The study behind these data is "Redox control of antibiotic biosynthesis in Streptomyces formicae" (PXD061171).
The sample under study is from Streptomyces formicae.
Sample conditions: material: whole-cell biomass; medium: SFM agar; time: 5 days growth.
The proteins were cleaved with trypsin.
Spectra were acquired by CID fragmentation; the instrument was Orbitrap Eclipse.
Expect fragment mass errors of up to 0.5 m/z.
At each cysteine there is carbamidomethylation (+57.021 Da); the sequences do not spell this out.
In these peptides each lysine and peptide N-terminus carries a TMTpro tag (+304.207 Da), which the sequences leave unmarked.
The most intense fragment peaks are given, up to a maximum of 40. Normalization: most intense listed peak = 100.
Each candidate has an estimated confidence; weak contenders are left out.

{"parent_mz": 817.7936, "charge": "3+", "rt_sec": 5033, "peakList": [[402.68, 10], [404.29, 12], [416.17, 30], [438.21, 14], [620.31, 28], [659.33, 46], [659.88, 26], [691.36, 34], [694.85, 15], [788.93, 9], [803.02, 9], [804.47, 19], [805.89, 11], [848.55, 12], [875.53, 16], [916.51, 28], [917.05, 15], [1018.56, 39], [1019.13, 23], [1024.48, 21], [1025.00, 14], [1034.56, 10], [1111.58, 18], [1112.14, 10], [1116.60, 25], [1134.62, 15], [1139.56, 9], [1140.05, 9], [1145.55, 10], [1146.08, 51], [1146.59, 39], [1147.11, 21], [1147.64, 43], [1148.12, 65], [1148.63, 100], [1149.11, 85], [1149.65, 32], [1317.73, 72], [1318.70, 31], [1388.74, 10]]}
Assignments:
ion	m/z
y4	416.17
y5	848.55
y6	1034.56
y8	1317.73
y8²⁺	659.33
y9	1388.74
y9²⁺	694.85
y11²⁺	788.93
y14²⁺	916.51
y16²⁺	1024.48
b1	404.29
b3	620.31
b4	691.36
b5	804.47
b6	875.53
b6²⁺	438.21
b9	1134.62
b13²⁺	1018.56
b16²⁺	1139.56
b9-H2O	1116.60
y8 isotope	1318.70
Leading candidate: VTDALASTAPWWKPGSR
ID confidence: confident
Monoisotopic mass: 2450.3567 Da
Intensity explained: 46%
Species: Streptomyces formicae
Order not fixed by the main ion series: T2-D3, S7-T8, P10-W11, P14-S16